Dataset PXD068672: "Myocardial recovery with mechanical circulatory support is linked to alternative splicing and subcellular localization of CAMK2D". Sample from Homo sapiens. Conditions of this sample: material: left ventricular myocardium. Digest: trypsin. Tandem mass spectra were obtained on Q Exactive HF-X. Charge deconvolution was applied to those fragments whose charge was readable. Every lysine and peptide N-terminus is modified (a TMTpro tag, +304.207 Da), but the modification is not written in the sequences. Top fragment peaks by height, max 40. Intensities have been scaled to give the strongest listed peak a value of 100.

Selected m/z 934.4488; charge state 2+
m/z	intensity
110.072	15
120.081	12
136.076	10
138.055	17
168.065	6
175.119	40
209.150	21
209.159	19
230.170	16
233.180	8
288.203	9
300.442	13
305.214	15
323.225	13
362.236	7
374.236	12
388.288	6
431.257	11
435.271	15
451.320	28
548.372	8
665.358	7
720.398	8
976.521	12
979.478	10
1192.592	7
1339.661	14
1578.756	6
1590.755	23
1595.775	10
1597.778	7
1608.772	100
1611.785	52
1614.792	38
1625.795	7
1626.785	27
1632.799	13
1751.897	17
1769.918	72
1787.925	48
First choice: GS(ph)FSEQGINEFLR (confident, 99%)
Mods: phosphorylation on S2 | Calculated mass: 1866.8838 Da | Precursor mass error: -0.4 ppm | Share of listed intensity explained: 20% | Bond coverage: 7 of 12 | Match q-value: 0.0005 | Species: Homo sapiens | Observed mass: 1866.883 Da | Residues the ladder does not order: S4-E5, Q6-E10
Matched peaks: {"imm(F)": 120.081, "y1+": 175.119, "y2+": 288.203, "intact tag": 305.214, "b1+": 362.236, "b2-H3PO4+": 431.257, "y3+": 435.271, "b4-H3PO4+": 665.358, "y8+": 976.521, "b7-H3PO4+": 979.478, "y10+": 1192.592, "y11+": 1339.661}